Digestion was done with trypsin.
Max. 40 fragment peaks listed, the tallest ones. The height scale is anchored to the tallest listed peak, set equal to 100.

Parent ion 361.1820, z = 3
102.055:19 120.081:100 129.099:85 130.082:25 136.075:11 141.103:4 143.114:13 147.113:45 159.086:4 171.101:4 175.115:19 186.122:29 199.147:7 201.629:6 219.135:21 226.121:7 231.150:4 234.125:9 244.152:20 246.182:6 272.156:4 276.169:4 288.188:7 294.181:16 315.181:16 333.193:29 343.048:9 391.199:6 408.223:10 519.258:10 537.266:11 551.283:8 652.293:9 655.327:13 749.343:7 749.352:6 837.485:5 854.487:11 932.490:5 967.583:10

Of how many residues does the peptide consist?
9 residues.

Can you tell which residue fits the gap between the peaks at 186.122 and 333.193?
A difference of 147.071 is observed; it matches phenylalanine (F), residue mass 147.068.

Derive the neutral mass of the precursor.
Result 1080.524 Da; calc: (m/z − 1.00728) × 3.

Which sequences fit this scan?
GKFPDENFK, near certain, 99%

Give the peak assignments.
Imm-E 102.06, Imm-F 120.08, y1 147.11, b2 186.12, y2-H2O 276.17, y2 294.18, b3-H2O 315.18, b3 333.19, y3-NH3 391.20, y3 408.22, y4-H2O 519.26, y4 537.27, y5 652.29, y6 749.34